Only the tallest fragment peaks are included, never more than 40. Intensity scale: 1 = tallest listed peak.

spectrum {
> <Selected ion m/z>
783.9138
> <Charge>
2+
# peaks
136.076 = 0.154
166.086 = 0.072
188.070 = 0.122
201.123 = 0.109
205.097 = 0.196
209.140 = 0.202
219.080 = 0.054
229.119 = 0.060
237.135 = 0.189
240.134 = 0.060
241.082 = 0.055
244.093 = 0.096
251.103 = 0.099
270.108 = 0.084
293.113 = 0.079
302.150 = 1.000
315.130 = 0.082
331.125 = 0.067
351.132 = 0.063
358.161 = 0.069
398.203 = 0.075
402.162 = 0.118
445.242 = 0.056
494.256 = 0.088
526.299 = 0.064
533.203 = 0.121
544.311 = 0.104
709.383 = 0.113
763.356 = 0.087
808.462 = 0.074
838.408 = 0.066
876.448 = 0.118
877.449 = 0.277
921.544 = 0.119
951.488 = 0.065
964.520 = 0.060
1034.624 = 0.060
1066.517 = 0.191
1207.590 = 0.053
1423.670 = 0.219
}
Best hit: MSDQAIIVKGTGTVF
Probability correct: 90%
PTMs: none; Error: +0.5 ppm; Share of listed intensity explained: 12%; Cleavages seen: 6 of 14; Protein match: Probable methylcrotonoyl-CoA carboxylase beta chain, mitochondrial (mccc-2, P34385); Observed mass: 1565.813 Da; Specificity: one end was not made by the enzyme; Order not fixed by the main ion series: M1-S2, D3-A5, K9-V14
Peak annotations: 166.086 is y1, 219.080 is b2, 533.203 is b5, 709.383 is y7, 808.462 is y8, 921.544 is y9, 1034.624 is y10

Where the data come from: Origin (species): Caenorhabditis elegans. The sample: strain: syp-4::ha(ie29); gfp::cosa-1(meIs8); genotype: HA-tagged SYP-4, GFP-tagged COSA-1; material: meiotic nuclei from germline; time: young adult (48 hours after L1); medium: peptone-enriched nematode growth medium with E. coli OP50; treatment: bait: anti-HA antibody (SYP-4::HA); extract: anti-HA immunoprecipitation, in-gel digestion. Protein digestion was performed with chymotrypsin.